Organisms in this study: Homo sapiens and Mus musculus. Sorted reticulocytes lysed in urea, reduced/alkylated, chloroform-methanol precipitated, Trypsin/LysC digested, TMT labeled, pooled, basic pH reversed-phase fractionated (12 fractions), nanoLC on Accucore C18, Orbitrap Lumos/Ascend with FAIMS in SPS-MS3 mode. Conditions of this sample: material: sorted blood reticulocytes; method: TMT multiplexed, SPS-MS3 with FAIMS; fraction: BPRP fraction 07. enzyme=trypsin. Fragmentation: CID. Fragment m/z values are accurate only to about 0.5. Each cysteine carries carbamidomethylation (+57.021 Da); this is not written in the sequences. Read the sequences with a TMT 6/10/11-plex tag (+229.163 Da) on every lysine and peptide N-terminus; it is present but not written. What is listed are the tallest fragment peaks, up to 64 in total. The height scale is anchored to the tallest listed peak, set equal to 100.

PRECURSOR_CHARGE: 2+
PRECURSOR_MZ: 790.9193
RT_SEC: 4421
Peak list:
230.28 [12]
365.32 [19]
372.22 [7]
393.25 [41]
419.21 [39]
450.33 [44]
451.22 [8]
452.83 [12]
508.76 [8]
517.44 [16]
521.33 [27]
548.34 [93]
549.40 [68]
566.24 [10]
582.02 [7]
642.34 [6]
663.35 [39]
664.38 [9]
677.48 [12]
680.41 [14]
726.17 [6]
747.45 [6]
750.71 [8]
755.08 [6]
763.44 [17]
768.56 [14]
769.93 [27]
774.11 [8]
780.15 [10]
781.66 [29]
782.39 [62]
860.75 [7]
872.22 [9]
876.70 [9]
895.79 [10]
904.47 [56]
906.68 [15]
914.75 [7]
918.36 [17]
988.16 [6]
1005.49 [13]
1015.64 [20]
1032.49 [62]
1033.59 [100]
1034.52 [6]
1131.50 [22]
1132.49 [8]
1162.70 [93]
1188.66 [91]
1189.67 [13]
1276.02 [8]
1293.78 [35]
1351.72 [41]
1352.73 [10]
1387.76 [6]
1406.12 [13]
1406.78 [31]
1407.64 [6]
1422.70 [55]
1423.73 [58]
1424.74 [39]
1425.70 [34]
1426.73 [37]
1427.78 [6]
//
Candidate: YGVNQLEEMLR - 0.99
Modifications: only the fixed ones; Theoretical neutral mass: 1579.8231 Da; Protein: Delta-aminolevulinic acid dehydratase (Alad, P10518); Species: Mus musculus
Fragment ions:
- a1, 365.32
- b1, 393.25
- y3, 419.21
- b2, 450.33
- b2 isotope, 451.22
- a3, 521.33
- y4, 548.34
- b4, 663.35
- b4 isotope, 664.38
- y5, 677.48
- a5, 763.44
- precursor-H2O++, 782.39
- b6, 904.47
- b7-H2O, 1015.64
- y8, 1032.49
- b7, 1033.59
- b7 isotope, 1034.52
- y9, 1131.50
- y9 isotope, 1132.49
- b8, 1162.70
- y10, 1188.66
- y10 isotope, 1189.67
- b9, 1293.78
- b10, 1406.78
- b10 isotope, 1407.64